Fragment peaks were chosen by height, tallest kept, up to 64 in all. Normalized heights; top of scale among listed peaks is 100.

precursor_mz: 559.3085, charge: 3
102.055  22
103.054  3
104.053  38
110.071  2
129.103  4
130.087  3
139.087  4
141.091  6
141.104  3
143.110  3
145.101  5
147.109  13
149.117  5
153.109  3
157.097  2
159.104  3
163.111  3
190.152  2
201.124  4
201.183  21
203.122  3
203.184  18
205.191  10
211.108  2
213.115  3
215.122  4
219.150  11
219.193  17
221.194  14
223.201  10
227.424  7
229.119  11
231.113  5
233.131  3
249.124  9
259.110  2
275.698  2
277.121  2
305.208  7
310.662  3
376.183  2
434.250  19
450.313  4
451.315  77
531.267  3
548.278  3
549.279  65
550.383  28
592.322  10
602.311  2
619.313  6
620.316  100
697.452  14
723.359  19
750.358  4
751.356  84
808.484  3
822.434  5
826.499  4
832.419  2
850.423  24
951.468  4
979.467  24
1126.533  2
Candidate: (+304.21)-EDAMVEFVK(+304.21)
Confidence: 99%
Alternative assignments: nothing close
Modifications: an iTRAQ 8-plex tag on the N-terminus and an iTRAQ 8-plex tag on K9 | Formula: C61[13C]14H122N16[15N]2O22S | Calculated mass: 1674.9112 Da | Share of listed intensity explained: 73% | Neutral mass: 1674.904 Da
Ion assignments: y1 at 451.315 | y2 at 550.383 | y2++ at 275.698 | y3 at 697.452 | y4 at 826.499 | b1 at 434.250 | b2 at 549.279 | b3 at 620.316 | b4 at 751.356 | b5 at 850.423 | b6 at 979.467 | b7 at 1126.533 | y4-H2O at 808.484 | b2-H2O at 531.267 | b3-H2O at 602.311 | b5-H2O at 832.419 | a3 at 592.322 | a4 at 723.359 | a5 at 822.434 | a6 at 951.468 | internal-VE-CO at 201.124 | internal-VE-H2O at 211.108 | internal-VE at 229.119 | internal-MV at 231.113 | internal-VEF at 376.183 | imm E at 102.055 | imm M at 104.053 | cleaved tag at 305.208

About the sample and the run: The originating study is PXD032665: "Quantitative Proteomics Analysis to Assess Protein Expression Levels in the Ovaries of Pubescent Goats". This one is from Capra hircus. Sample conditions: strain: Anhui white goat; material: ovary; itraq mix: prepubertal and pubertal ovaries. The peptides come from proteins digested with trypsin. Source instrument: Q Exactive HF.